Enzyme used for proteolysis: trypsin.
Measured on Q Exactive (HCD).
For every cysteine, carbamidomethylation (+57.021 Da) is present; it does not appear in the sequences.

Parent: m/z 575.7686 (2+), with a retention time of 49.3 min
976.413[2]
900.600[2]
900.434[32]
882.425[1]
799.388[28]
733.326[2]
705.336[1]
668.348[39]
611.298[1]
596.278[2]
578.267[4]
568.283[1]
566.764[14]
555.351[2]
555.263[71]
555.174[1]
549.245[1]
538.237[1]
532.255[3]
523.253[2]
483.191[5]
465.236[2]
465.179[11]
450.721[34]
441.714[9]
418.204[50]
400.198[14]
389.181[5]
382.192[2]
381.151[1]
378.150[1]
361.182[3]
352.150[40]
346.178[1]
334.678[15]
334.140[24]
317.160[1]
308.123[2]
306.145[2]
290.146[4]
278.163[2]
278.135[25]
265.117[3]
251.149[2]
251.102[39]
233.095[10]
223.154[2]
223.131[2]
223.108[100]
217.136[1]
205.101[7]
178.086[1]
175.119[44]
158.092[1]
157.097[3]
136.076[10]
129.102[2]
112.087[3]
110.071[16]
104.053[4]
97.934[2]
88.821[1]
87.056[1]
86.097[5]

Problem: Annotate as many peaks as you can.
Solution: imm. L/I at 86.097, imm. M at 104.053, imm. H at 110.071, imm. R-NH3 at 112.087, imm. Y at 136.076, y1-NH3 at 158.092, y1 at 175.119, a2 at 223.108, int LH-CO at 223.154, b2-H2O at 233.095, b2 at 251.102, int LH at 251.149, int YT at 265.117, y5²⁺ at 278.135, y2 at 290.146, b3-H2O at 334.140, y6²⁺ at 334.678, int TML at 346.178, b3 at 352.150, y3 at 361.182, int HGAD at 381.151, int MLH at 382.192, y7²⁺ at 400.198, y4 at 418.204, y8-H2O²⁺ at 441.714, y8²⁺ at 450.721, b4-H2O at 465.179, b4 at 483.191, y9-H2O²⁺ at 523.253, y9²⁺ at 532.255, y5-NH3 at 538.237, y5 at 555.263, precursor-H2O²⁺ at 566.764, a5 at 568.283, b5-H2O at 578.267, b5 at 596.278, y6 at 668.348, y7 at 799.388, y8-H2O at 882.425, y8 at 900.434, b9 at 976.413

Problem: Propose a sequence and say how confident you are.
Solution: SYTMLHGADR (prob. 99%)

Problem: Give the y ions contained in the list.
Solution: y1, y2, y3, y4, y5, y6, y7, y8 and y9.

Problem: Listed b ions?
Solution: b2, b3, b4, b5 and b9.